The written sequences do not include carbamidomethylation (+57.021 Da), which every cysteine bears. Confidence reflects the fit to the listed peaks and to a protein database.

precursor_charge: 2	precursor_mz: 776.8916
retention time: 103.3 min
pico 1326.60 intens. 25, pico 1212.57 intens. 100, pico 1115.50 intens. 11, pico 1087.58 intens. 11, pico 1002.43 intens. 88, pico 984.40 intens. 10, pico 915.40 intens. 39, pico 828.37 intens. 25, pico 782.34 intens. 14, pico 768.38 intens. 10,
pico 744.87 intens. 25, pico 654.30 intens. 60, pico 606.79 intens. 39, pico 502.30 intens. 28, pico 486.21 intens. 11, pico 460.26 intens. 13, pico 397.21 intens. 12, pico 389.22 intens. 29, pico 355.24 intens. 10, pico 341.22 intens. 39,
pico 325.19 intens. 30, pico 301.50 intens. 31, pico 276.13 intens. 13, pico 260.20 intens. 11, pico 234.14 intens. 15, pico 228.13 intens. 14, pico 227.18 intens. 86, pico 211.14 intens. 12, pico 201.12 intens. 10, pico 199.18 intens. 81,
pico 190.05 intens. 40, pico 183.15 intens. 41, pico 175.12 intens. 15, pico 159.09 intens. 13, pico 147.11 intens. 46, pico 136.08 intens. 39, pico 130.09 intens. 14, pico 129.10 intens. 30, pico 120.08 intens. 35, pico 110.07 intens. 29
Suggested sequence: ILNPISSSSPAHQAM, confident
Mods: none
Monoisotopic mass: 1551.7715 Da
Backbone bonds with an ion: 7 of 14
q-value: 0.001
Protein: Nuclear receptor coactivator (NCOA2, A0A8V0XK21)
Organism: Gallus gallus
Observed mass: 1551.769 Da
Labelled peaks:
pico 1326.60 intens. 25 (y13), pico 1212.57 intens. 100 (y12), pico 1115.50 intens. 11 (n/a), pico 1087.58 intens. 11 (n/a), pico 1002.43 intens. 88 (y10), pico 984.40 intens. 10 (n/a), pico 915.40 intens. 39 (y9), pico 828.37 intens. 25 (y8), pico 782.34 intens. 14 (n/a), pico 768.38 intens. 10 (precursor-NH3++),
pico 744.87 intens. 25 (n/a), pico 654.30 intens. 60 (y6), pico 606.79 intens. 39 (y12++), pico 502.30 intens. 28 (n/a), pico 486.21 intens. 11 (y4), pico 460.26 intens. 13 (n/a), pico 397.21 intens. 12 (n/a), pico 389.22 intens. 29 (n/a), pico 355.24 intens. 10 (n/a), pico 341.22 intens. 39 (b3),
pico 325.19 intens. 30 (int. LNP), pico 301.50 intens. 31 (n/a), pico 276.13 intens. 13 (n/a), pico 260.20 intens. 11 (n/a), pico 234.14 intens. 15 (n/a), pico 228.13 intens. 14 (int. LN), pico 227.18 intens. 86 (b2), pico 211.14 intens. 12 (int. PI), pico 201.12 intens. 10 (int. IS), pico 199.18 intens. 81 (a2),
pico 190.05 intens. 40 (n/a), pico 183.15 intens. 41 (int. PI-CO), pico 175.12 intens. 15 (n/a), pico 159.09 intens. 13 (n/a), pico 147.11 intens. 46 (n/a), pico 136.08 intens. 39 (n/a), pico 130.09 intens. 14 (n/a), pico 129.10 intens. 30 (n/a), pico 120.08 intens. 35 (n/a), pico 110.07 intens. 29 (immonium H)

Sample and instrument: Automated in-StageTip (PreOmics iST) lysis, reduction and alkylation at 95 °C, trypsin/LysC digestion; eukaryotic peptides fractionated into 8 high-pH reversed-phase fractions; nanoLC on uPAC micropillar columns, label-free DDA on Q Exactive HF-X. Sample conditions: organism: Gallus gallus; fraction: high-pH fraction 7. The proteins underwent trypsin digestion. Method used for fragmentation: HCD.